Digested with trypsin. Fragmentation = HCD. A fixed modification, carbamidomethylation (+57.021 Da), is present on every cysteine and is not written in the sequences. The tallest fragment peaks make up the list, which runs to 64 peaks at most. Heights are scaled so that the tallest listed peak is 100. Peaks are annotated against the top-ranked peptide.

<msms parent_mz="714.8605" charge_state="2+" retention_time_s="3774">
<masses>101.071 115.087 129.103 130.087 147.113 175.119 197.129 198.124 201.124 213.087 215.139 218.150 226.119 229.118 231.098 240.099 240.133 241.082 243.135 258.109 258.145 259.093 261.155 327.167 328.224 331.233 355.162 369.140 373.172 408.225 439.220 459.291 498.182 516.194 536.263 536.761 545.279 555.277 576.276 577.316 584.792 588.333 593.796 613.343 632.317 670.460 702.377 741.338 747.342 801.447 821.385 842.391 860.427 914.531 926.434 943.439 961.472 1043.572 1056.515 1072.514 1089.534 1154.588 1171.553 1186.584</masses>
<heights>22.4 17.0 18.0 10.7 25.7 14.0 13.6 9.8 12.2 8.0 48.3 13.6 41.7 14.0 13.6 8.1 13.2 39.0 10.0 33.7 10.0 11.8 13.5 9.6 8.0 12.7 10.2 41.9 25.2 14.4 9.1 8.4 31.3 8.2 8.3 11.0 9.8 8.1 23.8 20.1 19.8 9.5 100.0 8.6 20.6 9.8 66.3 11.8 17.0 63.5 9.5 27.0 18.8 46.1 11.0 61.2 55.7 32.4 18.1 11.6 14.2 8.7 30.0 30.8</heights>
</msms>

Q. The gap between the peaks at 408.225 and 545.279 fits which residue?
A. A gap of 137.054 fits histidine (H), residue mass 137.059.

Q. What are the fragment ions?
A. 147.113 is y1, 261.155 is y2, 408.225 is y3, 545.279 is y4, 632.317 is y5, 747.342 is y6, 860.427 is y7, 961.472 is y8, 1089.534 is y9, 1186.584 is y10, 593.796 is y10^2, 243.135 is b2, 584.792 is b10^2, 129.103 is y1-18, 130.087 is y1-17, 1072.514 is y9-17, 536.263 is y9-18^2, 536.761 is y9-17^2, 576.276 is b10-17^2, 215.139 is a2, 327.167 is internal-PQT, 555.277 is internal-PQTLD, 101.071 is imm(Q)

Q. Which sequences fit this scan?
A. ELPQTLDSHFNK, near certain, 99%

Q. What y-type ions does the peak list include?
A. y1, y2, y3, y4, y5, y6, y7, y8, y9 and y10.

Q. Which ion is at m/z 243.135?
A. The peak at m/z 243.135 is b2: the first 2 residues (EL), charge 1+.

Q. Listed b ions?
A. b2 and b10.